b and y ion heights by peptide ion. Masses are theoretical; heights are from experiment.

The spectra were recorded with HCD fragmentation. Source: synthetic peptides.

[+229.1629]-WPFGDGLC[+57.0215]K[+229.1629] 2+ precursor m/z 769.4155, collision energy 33
376.28	11	y1
416.25	100	b1
513.30	1	b2
536.31	13	y2
561.79	22	y8^2
649.39	2	y3
660.37	4	b3
706.41	42	y4
821.44	4	y5
832.42	21	b5
878.46	12	y6
889.44	2	b6
1002.52	2	b7
1025.53	4	y7
1122.58	63	y8

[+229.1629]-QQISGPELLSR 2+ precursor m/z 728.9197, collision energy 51
175.12	60	y1
262.15	14	y2
358.23	100	b1
486.29	99	b2
488.32	14	y4
599.37	22	b3
686.40	22	b4
714.41	5	y6
743.42	28	b5
771.44	3	y7
840.48	3	b6
858.47	2	y8
969.52	5	b7

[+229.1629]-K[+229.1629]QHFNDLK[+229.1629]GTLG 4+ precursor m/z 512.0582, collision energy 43
189.12	10	y2
284.85	8	b3^3
294.22	9	b1^2
333.88	4	b4^3
358.25	43	b2^2
371.89	19	b5^3
410.23	42	b6^3
426.78	100	b3^2
500.31	11	b4^2
557.33	12	b5^2
567.01	6	b8^3
586.02	5	b9^3
587.43	5	b1
614.85	44	b6^2
657.40	1	b11^3
671.39	3	b7^2
704.45	5	y5
715.49	4	b2
852.55	1	b3

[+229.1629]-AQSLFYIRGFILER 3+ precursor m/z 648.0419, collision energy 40
175.12	100	y1
301.21	23	b1
304.16	6	y2
417.25	7	y3
429.27	18	b2
502.31	3	y8^2
516.30	42	b3
530.33	8	y4
604.85	6	b8^2
629.38	48	b4
633.36	7	b9^2
677.40	9	y5
706.90	24	b10^2
713.91	2	y11^2
734.42	38	y6
757.43	4	y12^2
763.44	16	b11^2
776.45	44	b5
819.98	7	b12^2
821.46	10	y13^2
884.50	16	b13^2
939.51	20	b6
1052.60	6	b7

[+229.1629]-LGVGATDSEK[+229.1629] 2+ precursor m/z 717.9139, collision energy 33
343.25	69	b1
376.28	49	y1
400.28	42	b2
499.34	52	b3
505.32	9	y2
556.37	20	b4
592.35	100	y3
627.40	19	b5
707.38	18	y4
728.45	11	b6
808.42	19	y5
843.48	61	b7
879.46	10	y6
930.51	4	b8
936.48	42	y7
1035.55	8	y8
1059.55	11	b9
1092.57	36	y9

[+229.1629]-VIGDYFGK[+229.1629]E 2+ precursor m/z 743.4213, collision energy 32
329.24	100	b1
442.32	40	b2
499.34	9	b3
505.32	8	y2
562.34	26	y3
614.37	67	b4
669.89	28	b8^2
709.41	17	y4
777.43	10	b5
872.47	35	y5
924.50	7	b6
981.52	3	b7
987.50	5	y6
1044.52	24	y7
1157.60	31	y8

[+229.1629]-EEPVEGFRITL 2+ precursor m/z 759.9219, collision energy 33
132.10	2	y1
233.15	18	y2
346.23	2	y3
359.21	47	b1
488.26	100	b2
502.33	3	y4
516.30	1	y9^2
585.31	5	b3
587.31	67	b8^2
643.85	15	b9^2
649.40	2	y5
684.38	31	b4
694.37	28	b10^2
706.42	57	y6
813.42	50	b5
835.47	7	y7
870.44	18	b6
934.54	2	y8
1017.51	8	b7
1031.59	67	y9
1160.63	21	y10

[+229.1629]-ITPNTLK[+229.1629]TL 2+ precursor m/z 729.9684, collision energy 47
233.15	1	y2
343.25	100	b1
444.30	50	b2
590.41	23	y3
613.90	1	b7^2
655.40	10	b4
703.49	8	y4
756.45	9	b5
804.54	5	y5
869.53	4	b6
918.58	3	y6
1015.63	9	y7
1116.68	2	y8

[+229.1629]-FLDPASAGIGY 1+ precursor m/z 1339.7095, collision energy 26
377.24	4	b1
490.32	7	b2
605.35	100	b3
702.40	2	b4
735.37	13	y8
773.44	13	b5
850.39	1	y9
860.47	13	b6
931.51	20	b7
963.48	1	y10
988.53	16	b8
1101.61	34	b9
1158.64	10	b10

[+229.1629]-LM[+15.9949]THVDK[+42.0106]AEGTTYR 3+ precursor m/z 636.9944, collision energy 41
175.12	100	y1
338.18	27	y2
343.25	73	b1
364.70	39	b4^2
414.24	4	b5^2
439.23	13	y3
471.75	23	b6^2
484.25	1	y8^2
490.29	50	b2
540.28	10	y4
556.80	10	b7^2
591.34	44	b3
597.30	83	y5
659.82	7	y11^2
685.35	1	b10^2
726.34	44	y6
728.40	13	b4
797.38	60	y7
827.46	2	b5
942.49	4	b6
967.48	49	y8
1082.51	55	y9
1181.58	17	y10

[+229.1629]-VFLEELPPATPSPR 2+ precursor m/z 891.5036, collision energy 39
175.12	8	y1
272.17	15	y2
329.24	100	b1
359.20	2	y3
411.73	2	y8^2
456.26	26	y4
476.31	66	b2
557.30	7	y5
589.39	30	b3
628.34	2	y6
718.43	42	b4
725.39	12	y7
822.45	76	y8
847.48	81	b5
935.53	22	y9
960.56	37	b6
1057.61	2	b7
1064.57	14	y10
1193.62	13	y11
1306.70	10	y12
1453.77	16	y13

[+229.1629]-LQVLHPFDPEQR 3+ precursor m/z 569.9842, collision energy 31
175.12	7	y1
303.18	20	y2
343.25	4	b1
410.77	32	b5^2
444.71	53	y7^2
459.29	1	b6^2
471.31	14	b2
513.24	7	y8^2
529.27	100	y4
532.83	4	b7^2
590.34	49	b8^2
638.87	2	b9^2
644.30	19	y5
683.47	98	b4
703.39	11	b10^2
767.42	3	b11^2
791.37	17	y6
820.52	42	b5
888.42	72	y7
1025.48	5	y8

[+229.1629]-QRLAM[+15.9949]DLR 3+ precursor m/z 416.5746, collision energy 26
175.12	8	y1
257.67	4	b2^2
288.20	100	y2
358.23	1	b1
403.23	3	y3
480.76	89	b6^2
537.30	3	b7^2
550.27	2	y4
621.30	2	y5